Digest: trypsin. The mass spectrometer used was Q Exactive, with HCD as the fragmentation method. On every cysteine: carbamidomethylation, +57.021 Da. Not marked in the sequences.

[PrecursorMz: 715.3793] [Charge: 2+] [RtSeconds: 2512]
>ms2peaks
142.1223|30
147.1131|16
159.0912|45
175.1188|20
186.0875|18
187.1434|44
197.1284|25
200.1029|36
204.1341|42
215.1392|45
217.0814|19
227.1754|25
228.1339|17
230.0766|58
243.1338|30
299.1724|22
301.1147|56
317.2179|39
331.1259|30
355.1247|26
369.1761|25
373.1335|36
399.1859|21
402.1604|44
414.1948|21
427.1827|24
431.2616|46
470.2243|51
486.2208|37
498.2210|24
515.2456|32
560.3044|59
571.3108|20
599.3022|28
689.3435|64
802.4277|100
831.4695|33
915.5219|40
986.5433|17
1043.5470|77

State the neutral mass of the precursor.
Applying (m/z − 1.00728) × 2 yields 1428.744 Da.

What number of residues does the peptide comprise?
The peptide is 13 residues long.

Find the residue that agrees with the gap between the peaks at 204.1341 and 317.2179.
Subtraction gives 113.0838, which matches the residue mass of leucine or isoleucine (L/I) (113.0841).

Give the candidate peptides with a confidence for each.
LTDNAIIEENLGK, 99%

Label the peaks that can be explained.
  147.11 y1
  186.09 int. NA
  187.14 a2
  197.13 b2-H2O
  204.13 y2
  215.14 b2
  217.08 int. TD
  227.18 int. II
  228.13 int. NL
  230.08 int. DN
  243.13 int. IE
  299.17 int. NAI
  301.11 int. DNA
  317.22 y3
  331.13 int. TDN
  355.12 int. EEN-H2O
  373.13 int. EEN
  402.16 int. TDNA
  414.19 int. DNAI
  427.18 b4-NH3
  431.26 y4
  486.22 int. IEEN
  498.22 b5-NH3
  515.25 b5
  560.30 y5
  599.30 y11-H2O 2+
  689.34 y6
  802.43 y7
  915.52 y8
  986.54 y9

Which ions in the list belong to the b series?
b2 and b5.

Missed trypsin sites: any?
None present.